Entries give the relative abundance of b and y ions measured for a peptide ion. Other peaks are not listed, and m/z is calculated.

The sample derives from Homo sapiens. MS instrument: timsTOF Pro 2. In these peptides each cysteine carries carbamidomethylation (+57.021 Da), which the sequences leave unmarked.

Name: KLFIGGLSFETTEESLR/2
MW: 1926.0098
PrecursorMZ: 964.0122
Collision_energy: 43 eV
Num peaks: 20
375.235 40 y3
389.255 90 b3
502.339 44 b4
504.278 54 y4
559.360 49 b5
616.382 79 b6
633.320 56 y5
729.466 15 b7
734.368 15 y6
816.498 21 b8
835.416 62 y7
963.566 16 b9
964.458 90 y8
1092.609 100 b10
1111.527 15 y9
1198.559 16 y10
1294.704 34 b12
1368.664 74 y12
1425.686 16 y13
1552.789 15 b14

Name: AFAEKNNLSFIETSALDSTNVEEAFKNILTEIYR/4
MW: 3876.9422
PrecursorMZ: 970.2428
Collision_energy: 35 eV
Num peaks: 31
488.248 47 b9²⁺
561.783 100 b10²⁺
618.325 35 b11²⁺
661.330 9 b6
681.357 9 y5
682.846 59 b12²⁺
684.388 20 y11²⁺
733.370 20 b13²⁺
748.909 25 y12²⁺
794.441 31 y6
812.404 23 b15²⁺
813.430 20 y13²⁺
868.946 25 b16²⁺
888.457 20 b8
919.986 35 y15²⁺
969.976 22 b18²⁺
970.510 53 y16²⁺
1014.026 76 y17²⁺
1021.568 37 y8
1071.539 50 y18²⁺
1122.558 69 b10
1128.081 57 y19²⁺
1163.600 29 y20²⁺
1191.577 9 b22²⁺
1207.116 20 y21²⁺
1235.642 42 b11
1257.640 18 y22²⁺
1322.161 35 y23²⁺
1364.684 29 b12
1552.764 8 b14
1625.853 8 y13

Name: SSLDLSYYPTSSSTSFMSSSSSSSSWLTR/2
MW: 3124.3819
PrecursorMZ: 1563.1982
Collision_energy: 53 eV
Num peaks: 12
276.167 21 y2
389.251 68 y3
516.266 40 b5
575.330 100 y4
603.298 98 b6
766.362 43 b7
929.425 19 b8
1214.558 21 b11
1271.586 85 y12
1402.627 96 y13
1549.695 51 y14
1576.701 42 b15

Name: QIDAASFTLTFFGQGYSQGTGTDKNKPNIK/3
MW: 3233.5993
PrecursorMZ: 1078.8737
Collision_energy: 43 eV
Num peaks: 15
357.177 63 b3
428.214 62 b4
471.293 44 y4
499.251 34 b5
586.283 28 b6
733.352 39 b7
834.399 17 b8
946.977 17 y18²⁺
1094.045 30 y20²⁺
1144.569 61 y21²⁺
1201.111 52 y22²⁺
1251.635 100 y23²⁺
1325.169 49 y24²⁺
1368.685 14 y25²⁺
1497.236 17 y28²⁺

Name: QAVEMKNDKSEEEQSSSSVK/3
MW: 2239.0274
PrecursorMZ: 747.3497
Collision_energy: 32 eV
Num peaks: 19
299.171 58 b3
333.213 39 y3
428.214 40 b4
522.761 100 b9²⁺
559.254 39 b5
594.309 53 y6
630.798 82 b11²⁺
662.815 13 y12²⁺
687.349 45 b6
695.319 73 b12²⁺
722.368 31 y7
759.841 42 b13²⁺
841.397 68 y15²⁺
851.411 29 y8
906.918 29 y16²⁺
971.439 13 y17²⁺
1020.973 70 y18²⁺
1109.496 13 y10
1196.528 61 y11

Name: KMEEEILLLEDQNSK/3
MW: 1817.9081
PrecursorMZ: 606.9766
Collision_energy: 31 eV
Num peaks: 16
348.188 33 y3
389.185 32 b3
437.223 85 b7²⁺
473.746 60 y8²⁺
476.246 17 y4
493.765 68 b8²⁺
518.228 57 b4
591.273 69 y5
647.271 32 b5
720.316 81 y6
760.355 79 b6
833.400 64 y7
873.439 86 b7
946.484 29 y8
986.523 100 b8
1059.568 46 y9